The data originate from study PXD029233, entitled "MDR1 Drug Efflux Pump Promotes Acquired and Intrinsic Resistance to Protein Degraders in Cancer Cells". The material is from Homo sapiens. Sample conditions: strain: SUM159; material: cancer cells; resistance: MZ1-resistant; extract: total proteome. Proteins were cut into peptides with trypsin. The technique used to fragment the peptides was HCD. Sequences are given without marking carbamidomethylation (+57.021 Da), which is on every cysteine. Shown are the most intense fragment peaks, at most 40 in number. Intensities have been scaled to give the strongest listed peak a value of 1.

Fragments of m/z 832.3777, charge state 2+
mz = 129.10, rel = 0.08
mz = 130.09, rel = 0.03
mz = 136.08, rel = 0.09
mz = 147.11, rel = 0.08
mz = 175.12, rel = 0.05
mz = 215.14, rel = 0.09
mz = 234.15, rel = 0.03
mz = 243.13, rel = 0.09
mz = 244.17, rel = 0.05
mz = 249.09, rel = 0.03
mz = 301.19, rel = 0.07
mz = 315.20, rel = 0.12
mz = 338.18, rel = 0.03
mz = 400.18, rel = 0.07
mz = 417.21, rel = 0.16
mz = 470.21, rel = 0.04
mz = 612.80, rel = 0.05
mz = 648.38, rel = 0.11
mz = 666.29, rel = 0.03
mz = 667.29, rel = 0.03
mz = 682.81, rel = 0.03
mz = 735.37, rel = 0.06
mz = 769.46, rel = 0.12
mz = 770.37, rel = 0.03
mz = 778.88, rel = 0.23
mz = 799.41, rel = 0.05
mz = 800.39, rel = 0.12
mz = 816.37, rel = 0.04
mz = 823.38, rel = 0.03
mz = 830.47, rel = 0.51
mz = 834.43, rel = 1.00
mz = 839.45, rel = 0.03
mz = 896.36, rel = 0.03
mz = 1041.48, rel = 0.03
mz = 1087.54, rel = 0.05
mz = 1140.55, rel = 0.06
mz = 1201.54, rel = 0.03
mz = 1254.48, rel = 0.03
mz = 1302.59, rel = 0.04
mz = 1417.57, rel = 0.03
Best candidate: M[+15.9949]TITEQKYEGEYR
Probability correct: 90%
Modified residues: oxidation on M1; Theoretical neutral mass: 1662.7559 Da; Mass error: -9.1 ppm; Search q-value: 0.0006; Source protein: ATP-binding cassette sub-family D member 3 (ABCD3, P28288); Location: 254-266; Protein's organism: Homo sapiens; Measured neutral mass: 1662.741 Da
Annotation: imm. Y (136.08); y1 (175.12); b2 (249.09); y2 (338.18); parent-CH4SO++ (800.39); y6 (816.37); parent-H2O++ (823.38); y9 (1201.54); y10 (1302.59)